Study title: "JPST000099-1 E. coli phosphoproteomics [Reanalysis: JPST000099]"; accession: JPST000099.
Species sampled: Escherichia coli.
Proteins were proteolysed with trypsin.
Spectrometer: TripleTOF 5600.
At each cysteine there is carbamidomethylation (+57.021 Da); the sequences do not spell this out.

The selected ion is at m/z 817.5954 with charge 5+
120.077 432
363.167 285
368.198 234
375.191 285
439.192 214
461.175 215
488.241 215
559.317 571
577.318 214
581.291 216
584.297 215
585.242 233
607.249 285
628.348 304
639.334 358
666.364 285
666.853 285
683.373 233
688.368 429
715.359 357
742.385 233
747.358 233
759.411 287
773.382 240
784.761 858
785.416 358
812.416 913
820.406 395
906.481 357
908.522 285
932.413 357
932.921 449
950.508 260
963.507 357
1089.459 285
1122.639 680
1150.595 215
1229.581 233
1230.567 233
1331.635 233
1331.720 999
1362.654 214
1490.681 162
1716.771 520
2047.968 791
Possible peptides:
#1 AADNKKPVNSWTCEDFLAVDESFQPTAVGFAEALNNK (90%)
PTMs: only the fixed ones
Share of listed intensity explained: 42%
Bond coverage: 11 of 36
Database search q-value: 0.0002
From protein: Acid stress chaperone HdeA (hdeA, P0AET0)
Interpreted peaks:
1331.720  y13
2047.968  b18
559.317  y5
1716.771  b15
932.921  b16^2+i
688.368  y6
906.481  y8
932.413  b16^2
963.507  y9
628.348  b6
759.411  y7
363.167  internal SFQ
375.191  y3
666.364  y13^2
742.385  y7-NH3
1230.567  b22-H2O^2